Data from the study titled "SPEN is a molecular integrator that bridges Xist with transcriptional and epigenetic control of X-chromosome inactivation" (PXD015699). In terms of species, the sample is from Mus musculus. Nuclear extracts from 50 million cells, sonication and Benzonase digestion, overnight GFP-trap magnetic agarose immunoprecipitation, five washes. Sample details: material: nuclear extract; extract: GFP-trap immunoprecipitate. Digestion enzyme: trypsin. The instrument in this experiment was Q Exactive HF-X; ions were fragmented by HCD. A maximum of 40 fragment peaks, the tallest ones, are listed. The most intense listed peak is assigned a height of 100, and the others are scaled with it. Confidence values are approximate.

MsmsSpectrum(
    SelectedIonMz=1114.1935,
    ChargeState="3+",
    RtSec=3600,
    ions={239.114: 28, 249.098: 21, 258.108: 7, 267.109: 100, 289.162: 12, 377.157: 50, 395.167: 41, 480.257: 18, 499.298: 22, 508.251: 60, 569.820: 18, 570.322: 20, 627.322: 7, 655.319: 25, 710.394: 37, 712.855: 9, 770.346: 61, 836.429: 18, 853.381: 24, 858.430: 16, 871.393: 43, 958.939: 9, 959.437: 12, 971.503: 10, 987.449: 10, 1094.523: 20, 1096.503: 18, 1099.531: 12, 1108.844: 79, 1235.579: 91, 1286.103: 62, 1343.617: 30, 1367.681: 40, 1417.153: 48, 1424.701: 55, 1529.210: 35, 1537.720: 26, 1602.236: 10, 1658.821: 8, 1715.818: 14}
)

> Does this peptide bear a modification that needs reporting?
None to report.

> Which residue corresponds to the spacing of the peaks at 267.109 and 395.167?
With a residue mass of 128.059, glutamine (Q) matches the gap of 128.058.

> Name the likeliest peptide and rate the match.
  HEQIFDTPQGPNFNGPHGPGNQNFPNPINR (99%)

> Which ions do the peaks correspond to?
267.109 is b2, 1235.579 is y23²⁺, 1286.103 is y24²⁺, 770.346 is b6, 508.251 is b4, 1424.701 is y13, 377.157 is b3-H2O, 1417.153 is y26²⁺, 871.393 is b7, 395.167 is b3, 1367.681 is y12, 710.394 is y6, 1529.210 is y28-NH3²⁺, 1343.617 is y25²⁺, 239.114 is a2, 1537.720 is y28²⁺, 655.319 is b5, 853.381 is b7-H2O, 499.298 is y4, 249.098 is b2-H2O, 1094.523 is y20²⁺, 480.257 is a4, 1096.503 is b9, 959.437 is b17²⁺+i, 289.162 is y2, 971.503 is y8, 987.449 is b18²⁺, 958.939 is b17²⁺, 712.855 is y13²⁺, 1658.821 is y15, 258.108 is internal-EQ, 627.322 is a5

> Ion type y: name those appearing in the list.
y2, y4, y6, y8, y12, y13, y15, y20, y23, y24, y25, y26 and y28.

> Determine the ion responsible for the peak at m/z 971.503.
m/z 971.503: y8, the last 8 residues (NFPNPINR), charge 1+.

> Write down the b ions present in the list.
b2, b3, b4, b5, b6, b7, b9, b17 and b18.